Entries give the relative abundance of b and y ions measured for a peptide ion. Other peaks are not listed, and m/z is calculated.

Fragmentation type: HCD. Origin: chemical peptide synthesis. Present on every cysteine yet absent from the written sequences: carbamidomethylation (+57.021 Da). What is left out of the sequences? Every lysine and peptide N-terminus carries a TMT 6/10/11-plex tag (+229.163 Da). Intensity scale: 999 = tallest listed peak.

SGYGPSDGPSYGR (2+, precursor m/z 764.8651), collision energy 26
1354.611 ; intensité 20 b12
1297.590 ; intensité 10 b11
1212.528 ; intensité 40 y12
1155.506 ; intensité 10 y11
1134.526 ; intensité 20 b10
992.443 ; intensité 60 y10
950.442 ; intensité 30 b8
935.422 ; intensité 30 y9
893.420 ; intensité 879 b7
778.393 ; intensité 20 b6
751.337 ; intensité 10 y7
636.310 ; intensité 999 y6
594.308 ; intensité 60 b4
579.289 ; intensité 10 y5
537.287 ; intensité 80 b3
395.204 ; intensité 10 y3
374.224 ; intensité 20 b2
317.202 ; intensité 50 b1
232.140 ; intensité 10 y2
175.119 ; intensité 30 y1

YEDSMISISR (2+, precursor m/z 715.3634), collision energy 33
1255.608 ; intensité 120 b9
1168.576 ; intensité 40 b8
1055.492 ; intensité 240 b7
1037.493 ; intensité 340 y9
968.460 ; intensité 230 b6
908.451 ; intensité 170 y8
855.376 ; intensité 470 b5
793.424 ; intensité 839 y7
724.335 ; intensité 260 b4
637.303 ; intensité 999 b3
575.351 ; intensité 70 y5
522.276 ; intensité 270 b2
519.250 ; intensité 140 y9^2
462.267 ; intensité 160 y4
393.234 ; intensité 370 b1
375.235 ; intensité 90 y3
262.151 ; intensité 170 y2
175.119 ; intensité 959 y1

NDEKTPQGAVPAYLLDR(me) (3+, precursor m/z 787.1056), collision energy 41
1414.769 ; intensité 20 y13
1399.758 ; intensité 20 b9
1328.721 ; intensité 10 b8
1313.721 ; intensité 130 y12
1216.668 ; intensité 20 y11
1088.610 ; intensité 70 y10
1046.588 ; intensité 20 b5
1031.588 ; intensité 20 y9
1028.578 ; intensité 10 b15^2
960.551 ; intensité 30 y8
951.038 ; intensité 10 y15^2
945.541 ; intensité 30 b4
915.494 ; intensité 10 b13^2
886.517 ; intensité 10 y14^2
861.483 ; intensité 250 y7
833.962 ; intensité 40 b12^2
798.443 ; intensité 10 b11^2
764.430 ; intensité 50 y6
749.917 ; intensité 180 b10^2
700.383 ; intensité 290 b9^2
693.393 ; intensité 50 y5
664.864 ; intensité 270 b8^2
636.353 ; intensité 130 b7^2
588.283 ; intensité 110 b3
572.324 ; intensité 10 b6^2
530.330 ; intensité 70 y4
523.798 ; intensité 180 b5^2
473.274 ; intensité 110 b4^2
459.240 ; intensité 330 b2
431.245 ; intensité 20 y7^2
417.246 ; intensité 150 y3
344.213 ; intensité 120 b1
304.162 ; intensité 80 y2
189.135 ; intensité 999 y1

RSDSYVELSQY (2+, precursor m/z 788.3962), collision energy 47
1066.537 ; intensité 384 b7
937.494 ; intensité 231 b6
838.426 ; intensité 753 b5
675.362 ; intensité 507 b4
588.330 ; intensité 999 b3
533.772 ; intensité 384 b7^2
473.303 ; intensité 123 b2
469.251 ; intensité 307 b6^2
419.716 ; intensité 630 b5^2
386.271 ; intensité 307 b1
182.081 ; intensité 400 y1

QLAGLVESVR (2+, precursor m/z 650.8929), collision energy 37
1027.599 ; intensité 210 b8
943.557 ; intensité 729 y9
940.567 ; intensité 380 b7
830.473 ; intensité 549 y8
811.524 ; intensité 430 b6
759.436 ; intensité 310 y7
712.456 ; intensité 999 b5
702.414 ; intensité 50 y6
599.371 ; intensité 579 b4
589.330 ; intensité 80 y5
542.350 ; intensité 290 b3
490.262 ; intensité 60 y4
471.313 ; intensité 430 b2
361.219 ; intensité 559 y3
358.229 ; intensité 929 b1
274.187 ; intensité 100 y2
175.119 ; intensité 819 y1

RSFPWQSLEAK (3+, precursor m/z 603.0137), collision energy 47
1118.594 ; intensité 30 b7
1090.609 ; intensité 120 y7
1031.562 ; intensité 30 b6
904.530 ; intensité 110 y6
903.504 ; intensité 150 b5
776.472 ; intensité 270 y5
717.424 ; intensité 100 b4
689.440 ; intensité 210 y4
680.864 ; intensité 20 b9^2
620.372 ; intensité 220 b3
616.343 ; intensité 30 b8^2
576.355 ; intensité 769 y3
559.801 ; intensité 140 b7^2
545.808 ; intensité 170 y7^2
516.285 ; intensité 410 b6^2
473.303 ; intensité 150 b2
452.256 ; intensité 250 b5^2
447.313 ; intensité 999 y2
386.271 ; intensité 220 b1
376.276 ; intensité 859 y1
359.216 ; intensité 659 b4^2
345.223 ; intensité 230 y4^2
310.690 ; intensité 220 b3^2
288.681 ; intensité 30 y3^2
237.155 ; intensité 320 b2^2
224.160 ; intensité 20 y2^2
193.639 ; intensité 220 b1^2

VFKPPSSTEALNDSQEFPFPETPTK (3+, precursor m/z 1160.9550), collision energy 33
1636.842 ; intensité 20 y12
1615.946 ; intensité 30 b11
1502.862 ; intensité 50 b10
1431.825 ; intensité 50 b9
1421.751 ; intensité 40 y10
1302.782 ; intensité 10 b8
1292.709 ; intensité 140 y9
1290.673 ; intensité 30 b19^2
1217.139 ; intensité 20 b18^2
1201.734 ; intensité 20 b7
1168.612 ; intensité 230 b17^2
1145.640 ; intensité 749 y8
1114.703 ; intensité 20 b6
1095.078 ; intensité 529 b16^2
1048.588 ; intensité 160 y7
1030.557 ; intensité 200 b15^2
966.528 ; intensité 190 b14^2
930.618 ; intensité 30 b4
923.012 ; intensité 450 b13^2
901.519 ; intensité 999 y6
865.498 ; intensité 200 b12^2
833.565 ; intensité 470 b3
808.477 ; intensité 250 b11^2
804.466 ; intensité 50 y5
751.935 ; intensité 380 b10^2
716.416 ; intensité 260 b9^2
675.424 ; intensité 340 y4
651.895 ; intensité 40 b8^2
646.858 ; intensité 70 y9^2
601.371 ; intensité 30 b7^2
574.376 ; intensité 789 y3
573.324 ; intensité 20 y8^2
557.855 ; intensité 40 b6^2
524.797 ; intensité 30 y7^2
477.323 ; intensité 40 y2
476.307 ; intensité 70 b2
451.263 ; intensité 200 y6^2
417.286 ; intensité 80 b3^2
376.276 ; intensité 150 y1
338.216 ; intensité 30 y4^2
329.239 ; intensité 110 b1
287.692 ; intensité 20 y3^2

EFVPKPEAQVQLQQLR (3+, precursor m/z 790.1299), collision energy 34
1309.722 ; intensité 500 y11
1083.627 ; intensité 250 y9
1005.589 ; intensité 125 y15^2
932.054 ; intensité 125 y14^2
913.035 ; intensité 125 b12^2
884.531 ; intensité 125 y7
882.520 ; intensité 999 y13^2
856.493 ; intensité 375 b11^2
792.464 ; intensité 375 b10^2
785.463 ; intensité 250 y6
742.929 ; intensité 500 b9^2
678.900 ; intensité 250 b8^2
643.381 ; intensité 500 b7^2
605.350 ; intensité 874 b3
530.334 ; intensité 999 b5^2
506.281 ; intensité 624 b2
359.213 ; intensité 500 b1
175.119 ; intensité 500 y1